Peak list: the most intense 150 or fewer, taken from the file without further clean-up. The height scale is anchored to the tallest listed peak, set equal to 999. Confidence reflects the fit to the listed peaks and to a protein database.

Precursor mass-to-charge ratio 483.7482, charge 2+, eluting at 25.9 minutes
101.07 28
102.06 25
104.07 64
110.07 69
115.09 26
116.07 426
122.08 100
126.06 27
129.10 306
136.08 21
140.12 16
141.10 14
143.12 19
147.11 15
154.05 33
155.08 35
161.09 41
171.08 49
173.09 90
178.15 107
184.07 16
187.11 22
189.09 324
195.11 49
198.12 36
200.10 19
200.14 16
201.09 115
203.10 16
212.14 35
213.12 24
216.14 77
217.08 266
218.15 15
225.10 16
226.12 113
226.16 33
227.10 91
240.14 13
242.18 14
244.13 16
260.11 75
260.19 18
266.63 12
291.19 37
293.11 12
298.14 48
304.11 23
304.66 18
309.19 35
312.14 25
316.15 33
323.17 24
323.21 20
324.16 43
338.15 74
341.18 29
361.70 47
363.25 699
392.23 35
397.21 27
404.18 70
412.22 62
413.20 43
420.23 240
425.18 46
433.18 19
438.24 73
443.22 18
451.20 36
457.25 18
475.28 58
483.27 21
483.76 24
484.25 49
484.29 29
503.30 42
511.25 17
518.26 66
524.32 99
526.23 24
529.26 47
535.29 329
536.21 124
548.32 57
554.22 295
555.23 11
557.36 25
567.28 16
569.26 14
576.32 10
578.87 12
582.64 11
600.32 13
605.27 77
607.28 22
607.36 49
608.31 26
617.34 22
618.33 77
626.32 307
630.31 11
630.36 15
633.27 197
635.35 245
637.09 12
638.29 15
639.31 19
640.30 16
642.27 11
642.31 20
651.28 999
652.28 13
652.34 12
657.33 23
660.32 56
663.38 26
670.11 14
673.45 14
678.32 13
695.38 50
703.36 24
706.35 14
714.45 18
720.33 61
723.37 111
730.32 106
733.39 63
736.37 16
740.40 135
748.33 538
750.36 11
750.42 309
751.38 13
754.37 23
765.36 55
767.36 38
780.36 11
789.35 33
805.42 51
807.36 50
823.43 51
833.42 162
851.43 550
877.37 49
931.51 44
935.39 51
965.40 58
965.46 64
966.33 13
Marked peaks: 116.07 [y1 +P] | 244.13 [y2 +Q] | 341.18 [y3 +P] | 438.24 [y4 +P] | 535.29 [y5 +P] | 663.38 [y6 +K] | 750.42 [y7 +S] | 217.08 [b2 +SE] | 304.11 [b3 +S] | 529.26 [b5 +KP] | 626.32 [b6 +P] | 723.37 [b7 +P] | 851.43 [b8 +Q] | 226.12 [y2-H2O] | 227.10 [y2-NH3] | 323.17 [y3-H2O] | 324.16 [y3-NH3] | 420.23 [y4-H2O] | 518.26 [y5-NH3] | 733.39 [y7-NH3] | 511.25 [b5-H2O] | 608.31 [b6-H2O] | 304.66 [b6-H2O++] | 833.42 [b8-H2O] | 189.09 [a2] | 695.38 [a7] | 823.43 [a8] | 323.21 [int KPP] | 101.07 [imm Q] | 102.06 [imm E]
Matches:
#1 SESKPPPQP (99%)
PTMs: none
Formula: C42H67N11O15
Precursor error: +0.0 ppm
Intensity explained: 34%
Bond coverage: 7 of 8
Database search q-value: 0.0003
Source protein: Pleckstrin homology domain-containing family A member 7 (PLEKHA7, Q6IQ23)
Position in protein: 858-866
Looks chimeric with: AEHSEPPQA [z=2] - 201.09 [b2] | 338.15 [b3] | 412.22 [y4] | 425.18 [b4] | 554.22 [b5] | 651.28 [b6] | 748.33 [b7] | 765.36 [y7]

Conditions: Organism: Homo sapiens. Sample details: strain: HCT116; material: colon cancer cells. Digestion: none; peptides measured without protease treatment. The measurements were made on Orbitrap Fusion Lumos.